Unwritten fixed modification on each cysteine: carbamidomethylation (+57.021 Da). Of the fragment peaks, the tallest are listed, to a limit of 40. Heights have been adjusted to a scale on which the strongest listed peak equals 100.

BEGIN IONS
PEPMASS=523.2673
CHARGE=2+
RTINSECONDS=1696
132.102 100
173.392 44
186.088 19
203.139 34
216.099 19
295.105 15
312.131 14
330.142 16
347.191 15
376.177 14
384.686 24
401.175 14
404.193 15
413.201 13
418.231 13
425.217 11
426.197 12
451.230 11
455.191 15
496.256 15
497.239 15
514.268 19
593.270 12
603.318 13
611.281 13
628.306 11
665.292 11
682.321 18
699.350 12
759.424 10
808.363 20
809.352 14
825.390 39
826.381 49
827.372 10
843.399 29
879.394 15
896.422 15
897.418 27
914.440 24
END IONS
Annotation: y1 (132.102), y2 (203.139), y4 (347.191), y5 (418.231), y7 (603.318), b2 (186.088), b4 (330.142), b6 (514.268), b7 (628.306), b8 (699.350), b10 (843.399), b11 (914.440), b4-H2O (312.131), b5-H2O (425.217), b5-NH3 (426.197), b6-H2O (496.256), b6-NH3 (497.239), b7-NH3 (611.281), b8-NH3 (682.321), b10-H2O (825.390), b10-NH3 (826.381), b11-H2O (896.422), b11-NH3 (897.418), internal-ASG (216.099)
Matches:
- ANGSIANASGAL (prob. 99%)
Modifications: none | Molecular formula: C42H72N14O17 | Precursor error: +0.1 ppm | Share of listed intensity explained: 68% | Bonds covered: 8 of 11 | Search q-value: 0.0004 | From protein: Uncharacterized protein (FEAC_09450, A0A0D8FVC6) | Protein's organism: Ferrimicrobium acidiphilum | Peptide ends: one end was not made by the enzyme | Order not shown by the fragments: A1-N2, G3-S4, S9-G10

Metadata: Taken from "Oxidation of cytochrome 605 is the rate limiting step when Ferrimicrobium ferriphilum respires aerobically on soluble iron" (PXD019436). Organism: Ferrimicrobium acidiphilum DSM 19497. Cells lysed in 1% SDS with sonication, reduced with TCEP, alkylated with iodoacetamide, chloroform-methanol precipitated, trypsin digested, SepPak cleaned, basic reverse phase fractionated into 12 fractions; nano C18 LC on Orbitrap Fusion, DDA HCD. Experimental condition: run type: fraction series; strain: DSM 19497; material: cells; fraction: basic reverse phase fraction 04. Enzymatic digestion was performed using trypsin. The fragmentation method was HCD, and the measurements were made on Orbitrap Fusion.